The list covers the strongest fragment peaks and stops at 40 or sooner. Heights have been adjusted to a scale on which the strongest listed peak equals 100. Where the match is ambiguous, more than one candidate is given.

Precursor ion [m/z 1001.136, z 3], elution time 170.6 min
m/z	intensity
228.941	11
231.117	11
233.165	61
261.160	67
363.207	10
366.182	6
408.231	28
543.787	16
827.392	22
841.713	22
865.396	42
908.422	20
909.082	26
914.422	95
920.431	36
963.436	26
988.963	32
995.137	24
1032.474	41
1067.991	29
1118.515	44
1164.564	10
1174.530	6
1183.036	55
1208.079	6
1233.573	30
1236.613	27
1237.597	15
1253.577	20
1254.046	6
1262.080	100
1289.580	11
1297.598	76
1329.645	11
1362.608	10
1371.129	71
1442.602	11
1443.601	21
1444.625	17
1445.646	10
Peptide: IFFAGTETASHWSGYMEGAVEAGERAAR
Assignment confidence: good
PTMs: none
Molecular formula: C132H193N37O42S
Matched intensity: 78%
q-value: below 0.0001
Order taken from the database: I1-F2, S13-E17, G18-R28
Marked peaks: 233.17 -> a2 | 261.16 -> b2 | 366.18 -> internal-FFA | 408.23 -> b3 | 543.79 -> y11²⁺ | 827.39 -> y16²⁺ | 865.40 -> y25³⁺ | 914.42 -> y26³⁺ | 920.43 -> y17²⁺ | 988.96 -> y18²⁺ | 995.14 -> prec-H2O³⁺ | 1032.47 -> y19²⁺ | 1067.99 -> y20²⁺ | 1118.52 -> y21²⁺ | 1174.53 -> y22-NH3²⁺ | 1183.04 -> y22²⁺ | 1233.57 -> y23²⁺ | 1253.58 -> y24-NH3²⁺ | 1262.08 -> y24²⁺ | 1297.60 -> y25²⁺ | 1329.65 -> y13-NH3 | 1362.61 -> y26-NH3²⁺ | 1371.13 -> y26²⁺

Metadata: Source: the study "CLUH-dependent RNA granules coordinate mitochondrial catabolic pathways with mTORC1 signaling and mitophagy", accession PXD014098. Material from Mus musculus was analysed. Sample conditions: material: primary hepatocytes; genotype: liver-specific Cluh knockout. Enzyme: trypsin. Spectra from Q Exactive, fragmentation method HCD.